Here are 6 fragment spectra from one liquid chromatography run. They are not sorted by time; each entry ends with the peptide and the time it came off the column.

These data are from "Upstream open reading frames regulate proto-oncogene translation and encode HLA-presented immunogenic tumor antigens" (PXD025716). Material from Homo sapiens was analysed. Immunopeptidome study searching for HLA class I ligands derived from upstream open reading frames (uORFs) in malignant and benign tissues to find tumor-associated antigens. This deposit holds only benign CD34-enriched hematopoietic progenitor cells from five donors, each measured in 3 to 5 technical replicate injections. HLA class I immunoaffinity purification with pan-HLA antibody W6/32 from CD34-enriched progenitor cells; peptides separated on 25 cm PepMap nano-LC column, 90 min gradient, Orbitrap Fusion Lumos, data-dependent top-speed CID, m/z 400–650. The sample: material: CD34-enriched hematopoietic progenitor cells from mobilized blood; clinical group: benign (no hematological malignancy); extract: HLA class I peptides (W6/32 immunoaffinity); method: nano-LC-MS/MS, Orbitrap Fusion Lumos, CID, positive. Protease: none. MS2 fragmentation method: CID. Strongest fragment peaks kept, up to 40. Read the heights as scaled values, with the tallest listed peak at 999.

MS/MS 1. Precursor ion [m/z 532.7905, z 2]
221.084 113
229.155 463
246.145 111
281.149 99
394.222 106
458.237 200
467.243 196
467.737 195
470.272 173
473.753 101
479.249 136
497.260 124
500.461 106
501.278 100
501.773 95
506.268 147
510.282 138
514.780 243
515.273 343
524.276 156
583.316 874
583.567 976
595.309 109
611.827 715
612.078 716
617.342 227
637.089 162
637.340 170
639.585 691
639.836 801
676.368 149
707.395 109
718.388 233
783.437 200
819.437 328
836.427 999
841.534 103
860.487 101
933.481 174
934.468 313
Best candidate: RIAEFTTNL
Confidence: very high
Also possible: none in contention
Explained peaks: 819.437 is b7+, 718.388 is b6+, 617.342 is b5+, 458.237 is b8-H2O++, 467.243 is b8++, 933.481 is b8+, 470.272 is b4+, 524.276 is p-NH3++, 246.145 is y2+, 595.309 is y5+
Elution time: 49.0 minutes

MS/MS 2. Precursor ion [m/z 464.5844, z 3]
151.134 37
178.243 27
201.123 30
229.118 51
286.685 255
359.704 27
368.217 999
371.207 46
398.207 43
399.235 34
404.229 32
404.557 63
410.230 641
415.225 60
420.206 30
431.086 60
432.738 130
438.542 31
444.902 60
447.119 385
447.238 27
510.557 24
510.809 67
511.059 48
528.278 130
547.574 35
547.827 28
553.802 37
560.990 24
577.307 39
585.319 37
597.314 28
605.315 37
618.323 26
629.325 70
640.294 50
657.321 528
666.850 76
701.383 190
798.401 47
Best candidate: REIEELRQRY
Confidence: very high
Also possible: none in contention
Explained peaks: 368.217 is y5++, 657.321 is b5+, 528.278 is b4+, 432.738 is y6++, 629.325 is a5+, 640.294 is b5-NH3+, 605.315 is y4-NH3+, 553.802 is y8++, 399.235 is b3+, 359.704 is y5-NH3++, 618.323 is y9++
Elution time: 25.2 minutes

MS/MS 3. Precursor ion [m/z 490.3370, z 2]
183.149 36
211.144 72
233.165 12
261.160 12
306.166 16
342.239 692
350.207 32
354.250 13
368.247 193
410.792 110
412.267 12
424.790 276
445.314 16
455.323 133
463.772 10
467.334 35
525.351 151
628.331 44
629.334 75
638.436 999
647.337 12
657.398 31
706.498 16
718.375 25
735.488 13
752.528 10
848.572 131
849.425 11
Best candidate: ARIALLPLL
Confidence: high
Also possible: ARALLLPLL - very low
Another sequence also explains some of the peaks.
Explained peaks, assuming the first: 638.436 is b6+, 342.239 is y3+, 424.790 is b8++, 368.247 is b7++, 525.351 is b5+, 455.323 is y4+, 848.572 is b8+, 211.144 is LP internal, 183.149 is LP-CO internal, 735.488 is b7+, 412.267 is b4+, 752.528 is y7+
Elution time: 80.4 minutes

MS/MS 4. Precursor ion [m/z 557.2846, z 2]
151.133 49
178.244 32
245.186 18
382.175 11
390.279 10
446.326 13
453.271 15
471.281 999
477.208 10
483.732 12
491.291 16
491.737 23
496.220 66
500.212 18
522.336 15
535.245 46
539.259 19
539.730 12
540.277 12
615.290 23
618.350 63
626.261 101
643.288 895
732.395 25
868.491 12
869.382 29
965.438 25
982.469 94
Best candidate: AYFNFPELL
Confidence: very high
Also possible: none in contention
Explained peaks: 471.281 is y4+, 643.288 is b5+, 626.261 is b5-NH3+, 982.469 is b8+, 496.220 is b4+, 618.350 is y5+, 869.382 is b7+, 732.395 is y6+, 965.438 is b8-NH3+, 615.290 is a5+, 245.186 is y2+, 453.271 is y4-H2O+, 382.175 is b3+
Elution time: 99.0 minutes

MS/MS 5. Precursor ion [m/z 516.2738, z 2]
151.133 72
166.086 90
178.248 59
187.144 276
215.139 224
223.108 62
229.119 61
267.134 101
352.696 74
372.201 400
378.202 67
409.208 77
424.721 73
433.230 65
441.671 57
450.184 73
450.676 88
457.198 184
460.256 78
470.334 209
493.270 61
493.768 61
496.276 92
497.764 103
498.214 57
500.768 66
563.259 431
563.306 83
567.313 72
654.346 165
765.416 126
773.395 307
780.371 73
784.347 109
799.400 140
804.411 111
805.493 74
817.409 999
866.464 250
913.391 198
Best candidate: TIYSATKTF
Confidence: very high
Also possible: none in contention
Explained peaks: 817.409 is y7+, 187.144 is a2+, 866.464 is b8+, 215.139 is b2+, 654.346 is y6+, 799.400 is y7-H2O+, 765.416 is b7+, 267.134 is y2+, 496.276 is y4+, 166.086 is y1+, 409.208 is y7++, 567.313 is y5+, 378.202 is b3+
Elution time: 38.2 minutes

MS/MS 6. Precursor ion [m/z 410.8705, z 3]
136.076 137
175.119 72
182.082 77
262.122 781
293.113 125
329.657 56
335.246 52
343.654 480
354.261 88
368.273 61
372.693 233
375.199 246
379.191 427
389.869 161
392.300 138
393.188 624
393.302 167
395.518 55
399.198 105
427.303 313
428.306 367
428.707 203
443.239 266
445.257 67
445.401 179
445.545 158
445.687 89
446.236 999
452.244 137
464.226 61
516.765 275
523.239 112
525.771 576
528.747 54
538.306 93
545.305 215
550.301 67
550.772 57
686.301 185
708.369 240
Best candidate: HRNDYVAAER
Confidence: very high
Also possible: none in contention
Explained peaks: 446.236 is y4+, 262.122 is b4++, 393.188 is b6++, 343.654 is b5++, 375.199 is y3+, 708.369 is y6+, 545.305 is y5+, 428.707 is b7++, 686.301 is b5+, 136.076 is immonium Y, 523.239 is b4+, 175.119 is y1+, 464.226 is b8++, 528.747 is b9++
Elution time: 13.7 minutes